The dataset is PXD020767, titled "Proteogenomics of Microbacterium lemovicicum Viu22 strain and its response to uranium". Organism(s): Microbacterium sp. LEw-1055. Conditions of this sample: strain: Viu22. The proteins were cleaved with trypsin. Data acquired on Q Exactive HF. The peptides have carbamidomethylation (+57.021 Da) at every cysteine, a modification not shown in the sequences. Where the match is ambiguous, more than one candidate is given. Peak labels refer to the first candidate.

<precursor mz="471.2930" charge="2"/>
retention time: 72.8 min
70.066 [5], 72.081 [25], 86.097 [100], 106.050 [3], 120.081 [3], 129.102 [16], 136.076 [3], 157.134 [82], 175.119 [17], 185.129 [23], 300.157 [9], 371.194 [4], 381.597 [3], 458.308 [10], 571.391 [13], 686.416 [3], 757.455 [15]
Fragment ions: {"175.12": "y(1) +R", "458.31": "y(4) +AVL", "571.39": "y(5) +L", "686.42": "y(6) +D", "757.46": "y(7) +A", "185.13": "b(2) +AI", "371.19": "b(4) +AD", "157.13": "a(2)", "300.16": "int IAD", "72.08": "imm(V)", "86.10": "imm(L/I)"}
Top hit: AIADLAVLR, 0.75; or ALADLAVLR, 0.20
The I/L forms fit the peaks equally well.